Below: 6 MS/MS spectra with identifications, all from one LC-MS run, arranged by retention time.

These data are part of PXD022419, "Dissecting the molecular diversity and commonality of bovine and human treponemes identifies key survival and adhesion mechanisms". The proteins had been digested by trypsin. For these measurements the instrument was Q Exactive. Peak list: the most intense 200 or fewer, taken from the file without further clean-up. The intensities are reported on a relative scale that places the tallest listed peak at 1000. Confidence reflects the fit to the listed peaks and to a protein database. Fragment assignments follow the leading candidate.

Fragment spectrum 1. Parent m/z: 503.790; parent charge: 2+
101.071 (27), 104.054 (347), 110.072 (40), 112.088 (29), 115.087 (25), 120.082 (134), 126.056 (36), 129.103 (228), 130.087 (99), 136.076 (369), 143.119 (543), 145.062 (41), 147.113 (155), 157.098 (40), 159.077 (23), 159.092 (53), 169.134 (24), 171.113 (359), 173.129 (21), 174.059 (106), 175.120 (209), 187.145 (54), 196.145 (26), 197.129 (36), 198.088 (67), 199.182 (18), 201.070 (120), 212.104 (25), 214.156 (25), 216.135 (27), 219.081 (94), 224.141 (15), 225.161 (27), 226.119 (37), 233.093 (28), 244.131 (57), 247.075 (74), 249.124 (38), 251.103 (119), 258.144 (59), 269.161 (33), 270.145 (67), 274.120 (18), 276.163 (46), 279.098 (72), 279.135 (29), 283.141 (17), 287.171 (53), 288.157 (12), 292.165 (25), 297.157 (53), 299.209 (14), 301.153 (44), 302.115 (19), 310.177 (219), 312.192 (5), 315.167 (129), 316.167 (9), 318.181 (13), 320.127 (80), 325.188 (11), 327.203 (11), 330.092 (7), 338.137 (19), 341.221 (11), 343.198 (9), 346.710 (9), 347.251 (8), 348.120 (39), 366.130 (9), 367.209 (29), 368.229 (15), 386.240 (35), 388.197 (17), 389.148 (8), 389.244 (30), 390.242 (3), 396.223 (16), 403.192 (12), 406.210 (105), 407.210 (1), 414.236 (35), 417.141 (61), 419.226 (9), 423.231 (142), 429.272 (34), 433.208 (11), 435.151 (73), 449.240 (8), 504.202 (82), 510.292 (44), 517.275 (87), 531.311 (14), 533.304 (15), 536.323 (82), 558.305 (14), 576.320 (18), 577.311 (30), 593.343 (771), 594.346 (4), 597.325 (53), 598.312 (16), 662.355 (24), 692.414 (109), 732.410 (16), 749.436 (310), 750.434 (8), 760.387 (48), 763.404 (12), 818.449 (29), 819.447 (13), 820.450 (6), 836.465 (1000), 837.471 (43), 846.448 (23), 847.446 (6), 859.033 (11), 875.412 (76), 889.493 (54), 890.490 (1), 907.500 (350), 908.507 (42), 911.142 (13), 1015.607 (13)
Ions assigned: imm R-NH3 112.088 | imm F 120.082 | GV-CO internal 129.103 | a2 143.119 | SG internal 145.062 | GV internal 157.098 | AS internal 159.077 | b2 171.113 | y1 175.120 | SGV-H2O internal 226.119 | SGV internal 244.131 | FT internal 249.124 | b3 258.144 | y2 276.163 | a4 287.171 | b4-H2O 297.157 | SGVG internal 301.153 | b4 315.167 | b4 M+1 316.167 | GLF internal 318.181 | GVGL internal 327.203 | y6^2+ 346.710 | a5 386.240 | b5-H2O 396.223 | y3-NH3 406.210 | y3-NH3 M+1 407.210 | b5 414.236 | y3 423.231 | y4 536.323 | y5-NH3 576.320 | y5 593.343 | y5 M+1 594.346 | y6 692.414 | y7-NH3 732.410 | y7 749.436 | y7 M+1 750.434 | y8-H2O 818.449 | y8-H2O M+1 819.447 | y8-H2O M+2 820.450 | y8 836.465 | y8 M+1 837.471 | y9-H2O 889.493 | y9-H2O M+1 890.490 | y9 907.500 | y9 M+1 908.507
Rank 1: VASGVGLFTR [0.99]
Matched intensity: 59% | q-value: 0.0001 | Protein: Endonuclease/exonuclease/phosphatase domain-containing protein (HMPREF9195_01522, A0AA87NLS0) | Protein positions: 169-178
Likely co-fragmented peptide: MDYSSLYK/2 at m/z 503.73, with y1 147.113 | b2 247.075 | y2 310.177 | y4 510.292 | y5 597.325 | y6 760.387 | y7 875.412

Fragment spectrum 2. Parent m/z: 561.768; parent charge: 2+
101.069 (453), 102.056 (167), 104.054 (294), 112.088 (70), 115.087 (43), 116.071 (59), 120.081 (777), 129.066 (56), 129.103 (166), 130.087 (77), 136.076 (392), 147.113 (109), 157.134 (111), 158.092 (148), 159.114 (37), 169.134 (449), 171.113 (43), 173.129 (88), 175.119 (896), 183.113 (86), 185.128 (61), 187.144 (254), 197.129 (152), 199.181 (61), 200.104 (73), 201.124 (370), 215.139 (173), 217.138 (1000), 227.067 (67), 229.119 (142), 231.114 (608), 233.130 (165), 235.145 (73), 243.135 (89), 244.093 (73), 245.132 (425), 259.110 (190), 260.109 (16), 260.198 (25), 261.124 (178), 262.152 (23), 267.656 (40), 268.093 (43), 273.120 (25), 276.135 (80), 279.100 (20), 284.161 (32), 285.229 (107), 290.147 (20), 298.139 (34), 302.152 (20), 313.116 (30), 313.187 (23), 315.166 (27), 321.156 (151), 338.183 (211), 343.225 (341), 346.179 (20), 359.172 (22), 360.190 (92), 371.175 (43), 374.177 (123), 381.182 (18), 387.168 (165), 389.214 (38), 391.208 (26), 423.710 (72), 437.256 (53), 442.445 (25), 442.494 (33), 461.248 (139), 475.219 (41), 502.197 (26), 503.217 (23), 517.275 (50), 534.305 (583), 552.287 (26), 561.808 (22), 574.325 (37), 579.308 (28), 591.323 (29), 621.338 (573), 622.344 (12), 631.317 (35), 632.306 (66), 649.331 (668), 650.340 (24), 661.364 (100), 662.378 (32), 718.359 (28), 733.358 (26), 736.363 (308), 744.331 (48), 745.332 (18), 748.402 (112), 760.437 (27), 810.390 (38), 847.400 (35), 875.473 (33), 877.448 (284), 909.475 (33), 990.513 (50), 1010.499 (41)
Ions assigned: imm R-NH3 112.088 | imm F 120.081 | imm Y 136.076 | y1-NH3 158.092 | y1 175.119 | a2 231.114 | b2 259.110 | y4^2+ 267.656 | SPV internal 284.161 | y2-NH3 321.156 | y2 338.183 | a3 359.172 | PVY internal 360.190 | b3 387.168 | y7-H2O^2+ 423.710 | y3 437.256 | b4 502.197 | y4-NH3 517.275 | y4 534.305 | y5 621.338 | y5 M+1 622.344 | y6-H2O 718.359 | y6 736.363 | y7-NH3 847.400
Rank 1: [Gln->pyro-Glu]-QFQDSPVYR [0.99]
Matched intensity: 39% | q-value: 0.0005 | Protein: RNA-binding protein KhpB N-terminal domain-containing protein (HMPREF9195_00322, A0AA87TH49) | Protein positions: 230-238

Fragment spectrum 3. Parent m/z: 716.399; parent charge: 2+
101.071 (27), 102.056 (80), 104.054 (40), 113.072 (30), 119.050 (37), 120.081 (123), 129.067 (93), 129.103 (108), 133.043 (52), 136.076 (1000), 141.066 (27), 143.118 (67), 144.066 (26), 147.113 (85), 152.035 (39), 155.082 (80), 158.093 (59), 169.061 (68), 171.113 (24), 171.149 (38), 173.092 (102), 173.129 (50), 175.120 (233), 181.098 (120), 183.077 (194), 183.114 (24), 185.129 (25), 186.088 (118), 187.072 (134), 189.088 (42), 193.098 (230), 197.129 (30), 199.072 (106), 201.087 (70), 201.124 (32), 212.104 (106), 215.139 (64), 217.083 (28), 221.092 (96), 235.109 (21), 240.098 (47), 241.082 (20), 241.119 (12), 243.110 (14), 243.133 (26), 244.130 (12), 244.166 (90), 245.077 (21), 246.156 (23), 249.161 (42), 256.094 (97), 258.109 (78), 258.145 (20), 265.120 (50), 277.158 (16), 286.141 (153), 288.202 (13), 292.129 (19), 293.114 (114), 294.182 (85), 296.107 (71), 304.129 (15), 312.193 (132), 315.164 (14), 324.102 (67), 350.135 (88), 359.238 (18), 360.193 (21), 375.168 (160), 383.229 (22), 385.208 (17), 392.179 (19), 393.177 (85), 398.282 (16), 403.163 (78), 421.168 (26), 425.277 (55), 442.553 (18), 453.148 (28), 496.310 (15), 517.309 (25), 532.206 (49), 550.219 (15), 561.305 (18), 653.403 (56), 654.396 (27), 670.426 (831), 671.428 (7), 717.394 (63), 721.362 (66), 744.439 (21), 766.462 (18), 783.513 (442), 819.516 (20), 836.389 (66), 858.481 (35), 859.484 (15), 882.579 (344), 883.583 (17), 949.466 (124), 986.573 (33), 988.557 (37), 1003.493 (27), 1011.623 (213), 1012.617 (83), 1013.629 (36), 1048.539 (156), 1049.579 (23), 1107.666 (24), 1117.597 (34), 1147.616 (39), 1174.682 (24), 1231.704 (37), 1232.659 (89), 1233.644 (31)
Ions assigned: AG-CO internal 101.071 | a1 102.056 | AG internal 129.067 | imm Y 136.076 | y1-NH3 158.093 | a2 173.092 | y1 175.120 | b2-H2O 183.077 | IA internal 185.129 | GY-CO internal 193.098 | TL-H2O internal 197.129 | b2 201.087 | TL internal 215.139 | GY internal 221.092 | b3-H2O 240.098 | y2 246.156 | b3 258.109 | YE-CO internal 265.120 | AGY internal 292.129 | YE internal 293.114 | IPT-H2O internal 294.182 | IPT internal 312.193 | GYE internal 350.135 | y3 359.238 | YEV internal 392.179 | a4 393.177 | b4-H2O 403.163 | b4 421.168 | IPTL internal 425.277 | PTLIA internal 496.310 | b5-H2O 532.206 | b5 550.219 | y6-NH3 653.403 | y6 670.426 | y6 M+1 671.428 | y7 783.513 | y8 882.579 | y8 M+1 883.583 | y9 1011.623 | y10 1174.682 | y11 1231.704
Rank 1: EAGYEVIPTLIAR [0.99]
Matched intensity: 59% | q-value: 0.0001 | Protein: Microcystin LR degradation protein MlrC (HMPREF9195_01394, A0AA87NPS9) | Protein positions: 55-67
Likely co-fragmented peptide: GEVVVIDENFGVR/2 at m/z 716.88, with b2 187.072 | b3 286.141 | b4 385.208 | y6 721.362 | y7 836.389 | y9 1048.539 | y10 1147.616

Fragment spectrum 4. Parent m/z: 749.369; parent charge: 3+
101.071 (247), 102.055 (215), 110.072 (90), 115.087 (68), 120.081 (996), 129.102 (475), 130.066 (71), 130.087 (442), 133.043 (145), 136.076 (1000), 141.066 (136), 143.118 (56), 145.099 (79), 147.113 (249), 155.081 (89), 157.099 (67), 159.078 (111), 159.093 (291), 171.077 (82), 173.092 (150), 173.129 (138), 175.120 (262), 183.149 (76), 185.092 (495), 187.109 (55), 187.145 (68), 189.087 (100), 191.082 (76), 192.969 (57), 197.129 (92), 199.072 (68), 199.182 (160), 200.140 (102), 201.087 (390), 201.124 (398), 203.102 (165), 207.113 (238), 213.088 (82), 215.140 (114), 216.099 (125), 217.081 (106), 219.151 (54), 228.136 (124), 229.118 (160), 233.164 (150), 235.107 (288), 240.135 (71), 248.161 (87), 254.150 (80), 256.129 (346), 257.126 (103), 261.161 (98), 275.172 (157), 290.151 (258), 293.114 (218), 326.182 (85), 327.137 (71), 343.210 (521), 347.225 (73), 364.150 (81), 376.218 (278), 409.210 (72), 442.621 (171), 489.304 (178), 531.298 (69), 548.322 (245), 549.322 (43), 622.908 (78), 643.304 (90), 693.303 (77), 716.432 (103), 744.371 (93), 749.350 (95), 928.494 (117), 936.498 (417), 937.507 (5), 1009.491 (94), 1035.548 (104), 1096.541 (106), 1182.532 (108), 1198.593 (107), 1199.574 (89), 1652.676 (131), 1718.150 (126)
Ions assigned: imm E 102.055 | imm F 120.081 | y1-H2O 129.102 | y1-NH3 130.087 | imm Y 136.076 | y1 147.113 | b2-H2O 185.092 | y2-H2O 200.140 | y2-NH3 201.124 | b2 203.102 | b3-H2O 256.129 | y3 275.172 | AYE internal 364.150 | y4 376.218 | y5 489.304 | y7 716.432 | y10 1035.548
Rank 1: TTAYELTTDTNGDFNILTGAK [0.90]
Matched intensity: 40% | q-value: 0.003 | Protein: Uncharacterized protein (HMPREF9195_00473, A0AA87TFP1) | Protein positions: 138-158

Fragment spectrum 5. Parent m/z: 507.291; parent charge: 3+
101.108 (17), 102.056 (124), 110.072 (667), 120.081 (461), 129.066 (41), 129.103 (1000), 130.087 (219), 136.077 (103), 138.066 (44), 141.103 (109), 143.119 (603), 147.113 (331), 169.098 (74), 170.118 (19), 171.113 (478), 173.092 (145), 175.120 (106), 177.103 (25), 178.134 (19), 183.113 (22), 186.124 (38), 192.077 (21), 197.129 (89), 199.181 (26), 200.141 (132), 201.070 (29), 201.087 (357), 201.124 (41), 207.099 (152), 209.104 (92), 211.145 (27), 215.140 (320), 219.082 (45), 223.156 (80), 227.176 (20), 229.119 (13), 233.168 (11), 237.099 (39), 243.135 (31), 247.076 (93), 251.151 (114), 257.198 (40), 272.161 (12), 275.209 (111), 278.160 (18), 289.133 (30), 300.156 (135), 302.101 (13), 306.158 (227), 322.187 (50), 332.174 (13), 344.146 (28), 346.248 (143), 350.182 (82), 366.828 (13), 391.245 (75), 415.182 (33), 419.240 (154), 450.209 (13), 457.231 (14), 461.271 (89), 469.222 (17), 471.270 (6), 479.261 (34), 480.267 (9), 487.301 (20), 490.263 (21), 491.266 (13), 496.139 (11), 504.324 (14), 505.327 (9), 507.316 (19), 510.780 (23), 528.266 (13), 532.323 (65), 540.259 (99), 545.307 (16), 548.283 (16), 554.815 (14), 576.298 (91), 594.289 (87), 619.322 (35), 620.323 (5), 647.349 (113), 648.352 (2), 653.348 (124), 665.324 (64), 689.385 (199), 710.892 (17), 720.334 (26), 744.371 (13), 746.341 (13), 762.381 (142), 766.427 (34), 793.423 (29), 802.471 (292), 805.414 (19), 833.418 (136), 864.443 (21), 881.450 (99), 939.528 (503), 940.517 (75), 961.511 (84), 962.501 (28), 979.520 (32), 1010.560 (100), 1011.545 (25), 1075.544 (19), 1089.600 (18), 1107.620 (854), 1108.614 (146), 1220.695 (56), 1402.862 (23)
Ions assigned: imm K 101.108 | imm E 102.056 | imm H 110.072 | y1-H2O 129.103 | y1-NH3 130.087 | PA-CO internal 141.103 | a2 143.119 | y1 147.113 | PA internal 169.098 | b2 171.113 | AE-CO internal 173.092 | LL-CO internal 199.181 | AK internal 200.141 | AE internal 201.087 | LD-CO internal 201.124 | AH internal 209.104 | IP internal 211.145 | EI-CO internal 215.140 | HL-CO internal 223.156 | LL internal 227.176 | LD internal 229.119 | EI internal 243.135 | HL internal 251.151 | y2-H2O 257.198 | a3 272.161 | y2 275.209 | b3 300.156 | DDA internal 302.101 | PAH internal 306.158 | AHL internal 322.187 | LDD internal 344.146 | y3 346.248 | LDDA internal 415.182 | IPAH internal 419.240 | LLDD internal 457.231 | y4 461.271 | HLLD internal 479.261 | HLLD internal M+1 480.267 | PAHLL internal 532.323 | y10-H2O^2+ 545.307 | y5 576.298 | PAHLLD internal 647.349 | PAHLLD internal M+1 648.352 | y6 689.385 | y13^2+ 710.892 | y7 802.471 | y8 939.528 | y9 1010.560 | y10-H2O 1089.600 | y10 1107.620 | y10 M+1 1108.614 | y11 1220.695
Rank 1: VAEIPAHLLDDAKK [0.99]
Matched intensity: 74% | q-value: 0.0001 | Protein: Elongation factor G (fusA, A0AA87NRK8) | Protein positions: 197-210

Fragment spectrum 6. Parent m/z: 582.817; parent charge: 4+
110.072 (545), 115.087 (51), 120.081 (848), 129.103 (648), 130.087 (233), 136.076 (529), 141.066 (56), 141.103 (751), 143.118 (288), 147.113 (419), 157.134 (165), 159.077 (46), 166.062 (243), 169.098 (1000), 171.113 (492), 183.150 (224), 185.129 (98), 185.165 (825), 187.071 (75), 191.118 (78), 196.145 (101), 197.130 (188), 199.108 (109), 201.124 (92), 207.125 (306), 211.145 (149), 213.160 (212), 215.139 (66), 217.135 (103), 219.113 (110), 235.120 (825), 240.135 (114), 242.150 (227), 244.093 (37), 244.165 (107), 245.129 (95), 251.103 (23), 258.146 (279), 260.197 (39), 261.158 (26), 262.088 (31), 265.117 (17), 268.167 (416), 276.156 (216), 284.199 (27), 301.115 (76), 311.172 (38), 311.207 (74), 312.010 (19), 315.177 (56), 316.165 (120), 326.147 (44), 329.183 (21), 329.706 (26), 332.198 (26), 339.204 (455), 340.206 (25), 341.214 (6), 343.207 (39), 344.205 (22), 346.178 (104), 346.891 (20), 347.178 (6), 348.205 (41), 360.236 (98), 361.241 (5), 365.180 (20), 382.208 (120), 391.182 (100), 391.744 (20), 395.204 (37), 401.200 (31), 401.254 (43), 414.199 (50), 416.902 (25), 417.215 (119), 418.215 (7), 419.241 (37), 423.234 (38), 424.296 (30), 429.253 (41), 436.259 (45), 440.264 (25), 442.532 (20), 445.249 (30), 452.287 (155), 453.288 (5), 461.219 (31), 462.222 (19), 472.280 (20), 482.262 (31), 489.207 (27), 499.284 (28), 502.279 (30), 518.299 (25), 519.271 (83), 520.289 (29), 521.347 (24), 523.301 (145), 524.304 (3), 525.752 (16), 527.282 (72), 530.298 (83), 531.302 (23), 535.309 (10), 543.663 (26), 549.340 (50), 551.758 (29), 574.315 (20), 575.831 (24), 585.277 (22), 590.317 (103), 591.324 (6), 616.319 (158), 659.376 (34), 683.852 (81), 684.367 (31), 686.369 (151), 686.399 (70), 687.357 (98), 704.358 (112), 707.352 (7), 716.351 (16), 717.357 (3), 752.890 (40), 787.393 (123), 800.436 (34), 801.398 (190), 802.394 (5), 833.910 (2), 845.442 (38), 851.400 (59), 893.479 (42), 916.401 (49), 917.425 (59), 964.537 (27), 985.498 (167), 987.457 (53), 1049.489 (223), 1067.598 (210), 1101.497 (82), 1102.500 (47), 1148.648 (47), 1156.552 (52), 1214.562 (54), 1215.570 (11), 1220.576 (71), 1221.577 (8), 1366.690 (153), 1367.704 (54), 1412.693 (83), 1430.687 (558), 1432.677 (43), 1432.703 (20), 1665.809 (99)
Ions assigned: imm H 110.072 | y1-H2O 129.103 | y1-NH3 130.087 | y1 147.113 | a2 185.165 | b2 213.160 | AVA internal 242.150 | y2-H2O 258.146 | VPA internal 268.167 | y2 276.156 | VAI internal 284.199 | PAVA internal 339.204 | PAVA internal M+1 340.206 | IPH internal 348.205 | PLGN internal 382.208 | y3 391.182 | AIPH internal 419.241 | PAVAI internal 452.287 | PAVAI internal M+1 453.288 | M[Oxidation]NAK internal 461.219 | M[Oxidation]NAK internal M+1 462.222 | PHPLG internal 502.279 | y4 519.271 | PAVAIP internal 549.340 | y5 590.317 | y5 M+1 591.324 | PHPLGN internal 616.319 | y6 704.358 | y13-NH3^2+ 707.352 | y7-CH4SO 787.393 | y7 851.400 | y9-CH4SO 985.498 | y9 1049.489 | y11 1220.576 | y13-H2O 1412.693 | y13 1430.687
Rank 1: IVPAVAIPHPLGNPTM[Oxidation]NAKDEK [0.98]
Matched intensity: 38% | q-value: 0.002 | Protein: Glycine reductase complex component B subunit gamma (HMPREF9195_00485, A0AA87TFP9) | Protein positions: 29-50
Likely co-fragmented peptide: TPFAIINADDYYGRK/3 at m/z 581.96, with b2 199.108 | b3 346.178 | y3 360.236 | b4 417.215 | y4 523.301 | b5 530.298 | y8 987.457 | y9 1101.497 | b11 1221.577